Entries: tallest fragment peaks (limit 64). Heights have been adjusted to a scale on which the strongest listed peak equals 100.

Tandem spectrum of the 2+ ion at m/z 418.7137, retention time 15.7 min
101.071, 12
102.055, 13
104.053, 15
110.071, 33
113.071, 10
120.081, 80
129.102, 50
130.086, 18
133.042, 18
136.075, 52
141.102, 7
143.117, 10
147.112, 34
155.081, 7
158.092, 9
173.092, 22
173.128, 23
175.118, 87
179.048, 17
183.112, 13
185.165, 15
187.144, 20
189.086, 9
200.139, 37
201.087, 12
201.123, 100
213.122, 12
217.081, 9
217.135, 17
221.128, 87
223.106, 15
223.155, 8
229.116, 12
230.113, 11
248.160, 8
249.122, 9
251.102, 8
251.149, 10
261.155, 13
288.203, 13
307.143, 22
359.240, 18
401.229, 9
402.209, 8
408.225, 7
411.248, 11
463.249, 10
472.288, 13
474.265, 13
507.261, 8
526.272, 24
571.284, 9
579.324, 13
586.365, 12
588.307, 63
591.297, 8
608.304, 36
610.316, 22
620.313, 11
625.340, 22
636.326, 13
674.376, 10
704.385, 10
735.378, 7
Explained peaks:
- imm(F), 120.081
- y1-NH3, 158.092
- y1, 175.118
- a2, 221.128
- b2, 249.122
- y2, 288.203
- y3, 359.240
- y4, 474.265
- y5-NH3, 571.284
- y5, 588.307
- y6, 735.378
Call: TFNDALR
Probability: 90%
Formula: C36H57N11O12 | Precursor error: -7.1 ppm | Share of listed intensity explained: 30% | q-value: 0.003 | Residues whose order the peaks leave open: none

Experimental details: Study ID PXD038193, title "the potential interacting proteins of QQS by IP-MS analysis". Sample origin: Arabidopsis thaliana. The sample: material: anthers; time: flower stage 12-15; genotype: QQS overexpression (35S:QQS-GFP); extract: anti-GFP immunoprecipitation. Cleaved with trypsin. Fragmentation was carried out by HCD, with LTQ as the instrument.